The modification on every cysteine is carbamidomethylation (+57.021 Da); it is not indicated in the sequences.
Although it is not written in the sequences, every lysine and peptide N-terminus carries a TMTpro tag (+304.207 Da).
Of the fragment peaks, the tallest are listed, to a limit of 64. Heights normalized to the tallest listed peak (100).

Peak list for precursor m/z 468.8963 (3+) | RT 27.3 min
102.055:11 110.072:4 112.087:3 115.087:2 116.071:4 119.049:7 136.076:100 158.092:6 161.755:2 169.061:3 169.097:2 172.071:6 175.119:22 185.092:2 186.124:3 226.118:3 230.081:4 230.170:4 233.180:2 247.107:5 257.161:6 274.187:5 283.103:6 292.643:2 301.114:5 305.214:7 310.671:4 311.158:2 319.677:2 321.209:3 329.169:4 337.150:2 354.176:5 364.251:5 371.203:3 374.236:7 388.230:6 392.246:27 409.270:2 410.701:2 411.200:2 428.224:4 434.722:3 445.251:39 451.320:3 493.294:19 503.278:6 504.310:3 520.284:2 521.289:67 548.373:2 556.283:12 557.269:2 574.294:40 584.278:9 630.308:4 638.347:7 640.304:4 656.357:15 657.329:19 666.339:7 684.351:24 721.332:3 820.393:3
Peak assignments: 136.08 -> imm(Y) | 521.29 -> b2 | 574.29 -> y5 | 445.25 -> y4 | 392.25 -> b1 | 684.35 -> b3 | 175.12 -> y1 | 493.29 -> a2 | 657.33 -> y6-CH4SO | 656.36 -> a3 | 556.28 -> y5-H2O | 102.06 -> imm(E) | 305.21 -> tag ion | 666.34 -> b3-H2O | 257.16 -> y2-NH3 | 158.09 -> y1-NH3 | 503.28 -> b2-H2O | 283.10 -> internal-EGN-H2O | 172.07 -> internal-GN | 388.23 -> y3 | 301.11 -> internal-EGN | 364.25 -> a1 | 274.19 -> y2 | 428.22 -> y4-NH3 | 721.33 -> y6 | 112.09 -> imm(R-NH3) | 371.20 -> y3-NH3 | 820.39 -> y7-CH4SO | 557.27 -> y5-NH3
Proposed peptide: SEYM[Oxidation]EGNVR [near certain, 99%]
Chemical formula: C52[13C]7H94N14[15N]2O21S | Calculated mass: 1403.6676 Da | Explained intensity: 80% | Bond coverage: 8 of 8 | Source protein: Aminopeptidase N (ANPEP, P15144) | Location: 196-204 | Neutral mass: 1403.667 Da | Order taken from the database: none

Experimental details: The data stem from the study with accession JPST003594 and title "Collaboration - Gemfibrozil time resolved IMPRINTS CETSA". The sample was taken from Homo sapiens. Recorded for this sample: strain: PC3; fraction: 18. Proteolysis: trypsin. Peptides were fragmented with HCD and the spectra were recorded on Q Exactive.